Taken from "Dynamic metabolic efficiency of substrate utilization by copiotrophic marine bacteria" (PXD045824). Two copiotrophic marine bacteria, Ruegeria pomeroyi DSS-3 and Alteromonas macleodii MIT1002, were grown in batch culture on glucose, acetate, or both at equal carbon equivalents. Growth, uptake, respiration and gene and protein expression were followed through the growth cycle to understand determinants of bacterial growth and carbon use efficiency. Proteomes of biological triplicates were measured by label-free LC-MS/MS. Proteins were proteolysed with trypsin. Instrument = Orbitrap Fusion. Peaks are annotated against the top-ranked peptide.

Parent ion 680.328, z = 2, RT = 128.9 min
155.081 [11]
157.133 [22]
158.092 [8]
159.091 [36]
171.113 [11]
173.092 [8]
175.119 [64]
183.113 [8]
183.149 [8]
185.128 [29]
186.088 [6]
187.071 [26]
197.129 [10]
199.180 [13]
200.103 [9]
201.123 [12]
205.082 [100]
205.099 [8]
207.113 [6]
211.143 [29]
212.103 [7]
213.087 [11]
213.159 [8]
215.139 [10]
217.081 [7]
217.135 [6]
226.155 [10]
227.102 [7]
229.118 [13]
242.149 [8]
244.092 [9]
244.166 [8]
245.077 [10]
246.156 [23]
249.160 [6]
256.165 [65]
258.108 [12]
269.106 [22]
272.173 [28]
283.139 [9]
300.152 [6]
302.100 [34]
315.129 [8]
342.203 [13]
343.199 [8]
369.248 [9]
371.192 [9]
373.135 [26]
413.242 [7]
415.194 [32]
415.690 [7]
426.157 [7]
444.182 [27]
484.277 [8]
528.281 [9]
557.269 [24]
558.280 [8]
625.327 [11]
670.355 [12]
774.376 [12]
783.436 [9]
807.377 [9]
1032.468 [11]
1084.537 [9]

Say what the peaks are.
* 205.08 = y2 +AD
* 256.17 = b3 +AAI
* 369.25 = b4 +L
* 484.28 = b5 +D
* 670.36 = b6 +W
* 783.44 = b7 +L
* 1084.54 = b10 +DEG
* 187.07 = y2-18
* 258.11 = y3-18
* 315.13 = y4-18
* 200.10 = GAA internal
* 302.10 = DEG internal
* 342.20 = ILD internal
* 373.14 = DEGA internal
* 413.24 = AILD internal
* 415.19 = LDW internal
* 528.28 = ILDW internal
* 159.09 = immonium W

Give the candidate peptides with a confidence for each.
AAILDWLDEGAAD
Probability: 99%
Competing matches: none

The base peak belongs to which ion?
The ion observed at m/z 205.082 is y2. It represents the last 2 residues (AD), charge 1+.

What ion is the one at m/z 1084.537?
That peak, m/z 1084.537, is b10: the first 10 residues (AAILDWLDEG), charge 1+.

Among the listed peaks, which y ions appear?
y2.